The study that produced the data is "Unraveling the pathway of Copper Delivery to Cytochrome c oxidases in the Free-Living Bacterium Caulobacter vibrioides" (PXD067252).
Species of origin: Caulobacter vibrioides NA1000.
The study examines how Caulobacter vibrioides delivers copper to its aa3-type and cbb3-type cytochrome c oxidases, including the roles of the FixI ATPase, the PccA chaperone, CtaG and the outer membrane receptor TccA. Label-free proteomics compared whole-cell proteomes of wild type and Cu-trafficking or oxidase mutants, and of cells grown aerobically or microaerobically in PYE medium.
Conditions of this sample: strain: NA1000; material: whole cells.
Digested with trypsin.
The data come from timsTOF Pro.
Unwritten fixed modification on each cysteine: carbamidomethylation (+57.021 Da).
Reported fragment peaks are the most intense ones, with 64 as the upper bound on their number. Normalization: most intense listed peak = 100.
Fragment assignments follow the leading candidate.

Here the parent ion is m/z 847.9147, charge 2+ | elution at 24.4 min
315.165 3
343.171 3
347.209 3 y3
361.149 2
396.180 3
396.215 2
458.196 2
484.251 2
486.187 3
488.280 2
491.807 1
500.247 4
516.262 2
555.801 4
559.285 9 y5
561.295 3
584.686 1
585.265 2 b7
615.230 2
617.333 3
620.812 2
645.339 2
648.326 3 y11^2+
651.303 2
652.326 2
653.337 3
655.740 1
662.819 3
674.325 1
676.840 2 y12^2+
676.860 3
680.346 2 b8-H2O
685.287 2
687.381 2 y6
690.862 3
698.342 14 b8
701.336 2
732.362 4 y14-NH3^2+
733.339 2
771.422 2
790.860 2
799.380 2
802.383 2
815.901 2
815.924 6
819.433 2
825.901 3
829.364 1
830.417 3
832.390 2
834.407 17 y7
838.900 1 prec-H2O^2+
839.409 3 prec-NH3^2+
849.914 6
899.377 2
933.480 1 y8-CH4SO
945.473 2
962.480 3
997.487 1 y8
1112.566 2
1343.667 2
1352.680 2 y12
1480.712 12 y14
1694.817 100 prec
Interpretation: VDGAGGQLYM(ox)KPDTAR (confidence 99%)
PTMs: oxidation on M10
Theoretical neutral mass: 1693.8094 Da
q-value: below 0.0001
Source protein: Chaperone protein ClpB (clpB, Q9A9T4)
Taxon: Caulobacter vibrioides
Order not shown by the fragments: V1-D2, G3-A4, G6-Q7, P12-D13, T14-R16